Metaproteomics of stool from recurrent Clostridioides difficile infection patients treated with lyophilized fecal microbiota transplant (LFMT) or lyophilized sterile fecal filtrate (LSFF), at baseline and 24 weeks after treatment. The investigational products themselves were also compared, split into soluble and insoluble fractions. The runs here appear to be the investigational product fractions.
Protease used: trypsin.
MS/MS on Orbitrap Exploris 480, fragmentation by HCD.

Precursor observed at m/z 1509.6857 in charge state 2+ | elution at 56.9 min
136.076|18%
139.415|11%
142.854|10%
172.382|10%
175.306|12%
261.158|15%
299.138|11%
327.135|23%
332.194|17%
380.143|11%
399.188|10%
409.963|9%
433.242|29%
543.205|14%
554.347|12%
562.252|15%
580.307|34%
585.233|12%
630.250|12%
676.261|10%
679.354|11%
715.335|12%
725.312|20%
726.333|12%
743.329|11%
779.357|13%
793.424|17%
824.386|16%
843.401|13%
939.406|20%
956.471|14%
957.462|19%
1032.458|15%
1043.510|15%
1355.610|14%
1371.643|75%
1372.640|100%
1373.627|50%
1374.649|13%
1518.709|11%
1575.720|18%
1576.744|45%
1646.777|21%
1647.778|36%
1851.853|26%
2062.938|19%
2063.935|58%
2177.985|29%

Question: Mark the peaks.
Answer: 136.076 (imm. Y); 261.158 (y2); 299.138 (a2); 327.135 (b2); 332.194 (y3); 433.242 (y4); 543.205 (b4); 580.307 (y5); 630.250 (b5); 715.335 (a6); 725.312 (b6-H2O); 743.329 (b6); 779.357 (y14-H2O++); 793.424 (y7); 824.386 (b7-H2O); 939.406 (b8-NH3); 956.471 (y8); 1043.510 (y9); 1371.643 (y12); 1372.640 (y12 isotope); 1518.709 (y13); 1575.720 (y14); 1646.777 (y15); 1647.778 (y15 isotope); 2062.938 (y19)

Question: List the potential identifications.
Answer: YYTDSIVNPDGFAGFPC(cam)ASYNVFTANK
ID confidence: 99%

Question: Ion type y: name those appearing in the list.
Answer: y2, y3, y4, y5, y7, y8, y9, y12, y13, y14, y15 and y19.